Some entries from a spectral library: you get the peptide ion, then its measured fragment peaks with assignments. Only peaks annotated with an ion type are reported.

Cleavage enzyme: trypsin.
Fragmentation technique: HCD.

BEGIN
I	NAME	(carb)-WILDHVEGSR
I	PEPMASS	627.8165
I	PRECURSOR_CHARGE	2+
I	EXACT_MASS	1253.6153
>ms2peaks
1) picco 110.071: 16 [immonium H]
2) picco 112.087: 2 [immonium R-NH3]
3) picco 158.093: 3 [y1-NH3]
4) picco 159.092: 31 [immonium W]
5) picco 175.119: 9 [y1]
6) picco 199.181: 4 [internal IL-CO]
7) picco 202.097: 15 [a1]
8) picco 209.140: 3 [internal HV-CO]
9) picco 225.098: 2 [internal DH-CO]
10) picco 227.176: 1 [internal IL]
11) picco 229.118: 1 [internal LD]
12) picco 230.092: 67 [b1]
13) picco 237.135: 3 [internal HV]
14) picco 245.124: 1 [y2-NH3]
15) picco 253.093: 6 [internal DH]
16) picco 262.151: 2 [y2]
17) picco 302.146: 2 [y3-NH3]
18) picco 315.181: 1 [a2]
19) picco 319.172: 20 [y3]
20) picco 342.202: 2 [internal ILD]
21) picco 342.675: 24 [y6++]
22) picco 352.161: 3 [internal DHV]
23) picco 366.177: 8 [internal LDH]
24) picco 391.183: 3 [y7-H2O++]
25) picco 400.188: 15 [y7++]
26) picco 430.205: 2 [y4-H2O]
27) picco 431.188: 1 [y4-NH3]
28) picco 447.725: 6 [y8-H2O++]
29) picco 448.215: 25 [y4]
30) picco 456.260: 1 [b3]
31) picco 456.730: 25 [y8++]
32) picco 465.246: 3 [internal LDHV]
33) picco 479.261: 2 [internal ILDH]
34) picco 481.204: 2 [internal DHVE]
35) picco 504.267: 2 [y9-H2O++]
36) picco 513.272: 20 [y9++]
37) picco 530.258: 1 [y5-NH3]
38) picco 547.283: 32 [y5]
39) picco 619.301: 14 [precursor-NH3++]
40) picco 666.332: 2 [y6-H2O]
41) picco 667.316: 3 [y6-NH3]
42) picco 680.352: 1 [a5]
43) picco 684.342: 79 [y6]
44) picco 708.346: 3 [b5]
45) picco 781.359: 4 [y7-H2O]
46) picco 782.343: 4 [y7-NH3]
47) picco 799.369: 74 [y7]
48) picco 894.443: 6 [y8-H2O]
49) picco 895.427: 4 [y8-NH3]
50) picco 912.453: 100 [y8]
51) picco 1007.527: 1 [y9-H2O]
52) picco 1008.511: 1 [y9-NH3]
53) picco 1025.537: 25 [y9]
END
Conf.: very likely

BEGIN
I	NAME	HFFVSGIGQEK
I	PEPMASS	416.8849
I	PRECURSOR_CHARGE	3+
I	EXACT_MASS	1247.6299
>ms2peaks
1) picco 102.055: 10 [immonium E]
2) picco 110.071: 44 [immonium H]
3) picco 120.081: 14 [immonium F]
4) picco 129.102: 64 [y1-H2O]
5) picco 130.086: 49 [y1-NH3]
6) picco 147.113: 100 [y1]
7) picco 202.609: 5 [y3++]
8) picco 228.135: 47 [internal GIG]
9) picco 257.141: 23 [a2]
10) picco 276.156: 17 [y2]
11) picco 285.135: 56 [b2]
12) picco 300.649: 10 [b5-H2O++]
13) picco 307.165: 13 [y6-H2O++]
14) picco 315.130: 5 [internal GQE]
15) picco 334.176: 5 [internal FVS]
16) picco 357.214: 31 [internal VSGI]
17) picco 386.203: 6 [y3-H2O]
18) picco 387.188: 7 [y3-NH3]
19) picco 414.193: 64 [b3-H2O]
20) picco 428.212: 5 [internal IGQE]
21) picco 432.204: 57 [b3]
22) picco 444.208: 5 [y4-NH3]
23) picco 461.236: 91 [y4]
24) picco 503.277: 6 [a4]
25) picco 531.272: 13 [b4]
26) picco 574.320: 6 [y5]
27) picco 600.297: 6 [b5-H2O]
28) picco 614.322: 7 [y6-NH3]
29) picco 631.342: 19 [y6]
30) picco 647.331: 5 [a6]
31) picco 657.315: 7 [b6-H2O]
32) picco 675.326: 15 [b6]
END
Conf.: near certain

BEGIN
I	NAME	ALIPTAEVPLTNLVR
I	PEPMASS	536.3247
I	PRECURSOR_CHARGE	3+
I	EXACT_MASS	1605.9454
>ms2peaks
1) picco 102.055: 16 [immonium E]
2) picco 157.134: 40 [a2]
3) picco 158.093: 5 [y1-NH3]
4) picco 175.119: 42 [y1]
5) picco 185.129: 33 [b2]
6) picco 252.134: 14 [internal PTA-H2O]
7) picco 270.145: 9 [internal PTA]
8) picco 274.188: 6 [y2]
9) picco 284.124: 4 [internal TAE-H2O]
10) picco 300.157: 4 [internal AEV]
11) picco 302.134: 5 [internal TAE]
12) picco 329.182: 3 [internal LTN]
13) picco 387.272: 6 [y3]
14) picco 397.748: 8 [y7-H2O++]
15) picco 399.188: 45 [internal PTAE]
16) picco 406.754: 18 [y7++]
17) picco 498.256: 13 [internal PTAEV]
18) picco 501.316: 10 [y4]
19) picco 539.316: 5 [internal PLTNL]
20) picco 602.363: 43 [y5]
21) picco 697.435: 5 [y6-H2O]
22) picco 715.449: 17 [y6]
23) picco 794.490: 5 [y7-H2O]
24) picco 795.466: 6 [b8]
25) picco 812.500: 100 [y7]
26) picco 911.570: 10 [y8]
27) picco 1040.611: 6 [y9]
28) picco 1111.652: 13 [y10]
29) picco 1212.696: 6 [y11]
END
Conf.: near certain

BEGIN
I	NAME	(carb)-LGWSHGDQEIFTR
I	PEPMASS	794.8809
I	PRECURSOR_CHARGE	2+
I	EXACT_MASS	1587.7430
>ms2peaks
1) picco 101.071: 4 [immonium Q]
2) picco 110.071: 36 [immonium H]
3) picco 112.087: 2 [immonium R-NH3]
4) picco 120.081: 10 [immonium F]
5) picco 129.102: 9 [a1]
6) picco 157.097: 4 [b1]
7) picco 158.092: 2 [y1-NH3]
8) picco 159.092: 63 [immonium W]
9) picco 175.119: 17 [y1]
10) picco 195.088: 4 [internal HG]
11) picco 197.104: 7 [internal SH-CO]
12) picco 214.119: 5 [b2]
13) picco 216.113: 3 [internal GW-CO]
14) picco 225.098: 14 [internal SH]
15) picco 244.108: 5 [internal GW]
16) picco 259.140: 3 [y2-NH3]
17) picco 276.167: 5 [y2]
18) picco 282.121: 2 [internal SHG]
19) picco 372.204: 4 [a3]
20) picco 397.146: 2 [internal SHGD]
21) picco 400.199: 3 [b3]
22) picco 406.210: 4 [y3-NH3]
23) picco 423.236: 12 [y3]
24) picco 536.319: 10 [y4]
25) picco 551.768: 57 [y9++]
26) picco 586.278: 5 [y10-H2O++]
27) picco 595.284: 31 [y10++]
28) picco 665.362: 5 [y5]
29) picco 679.812: 5 [y11-NH3++]
30) picco 688.323: 9 [y11++]
31) picco 716.834: 34 [y12++]
32) picco 776.391: 3 [y6-NH3]
33) picco 786.368: 17 [precursor-NH3++]
34) picco 908.446: 17 [y7]
35) picco 965.469: 100 [y8]
36) picco 1053.440: 5 [b9]
37) picco 1102.528: 42 [y9]
38) picco 1171.554: 4 [y10-H2O]
39) picco 1189.560: 48 [y10]
40) picco 1375.631: 2 [y11]
END
Conf.: very likely

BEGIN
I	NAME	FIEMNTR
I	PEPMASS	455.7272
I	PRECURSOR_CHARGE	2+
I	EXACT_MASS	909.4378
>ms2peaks
1) picco 112.087: 1 [immonium R-NH3]
2) picco 120.081: 100 [immonium F]
3) picco 158.093: 2 [y1-NH3]
4) picco 175.119: 8 [y1]
5) picco 215.139: 2 [internal IE-CO]
6) picco 216.098: 2 [internal NT]
7) picco 233.096: 2 [internal EM-CO]
8) picco 233.165: 61 [a2]
9) picco 243.080: 1 [internal EM-H2O]
10) picco 243.134: 2 [internal IE]
11) picco 259.141: 3 [y2-NH3]
12) picco 261.091: 2 [internal EM]
13) picco 261.160: 7 [b2]
14) picco 276.167: 2 [y2]
15) picco 357.123: 2 [internal EMN-H2O]
16) picco 373.183: 5 [y3-NH3]
17) picco 375.135: 2 [internal EMN]
18) picco 504.223: 2 [y4-NH3]
19) picco 632.283: 10 [y5-H2O]
20) picco 633.268: 5 [y5-NH3]
21) picco 650.293: 93 [y5]
22) picco 763.378: 17 [y6]
END
Conf.: near certain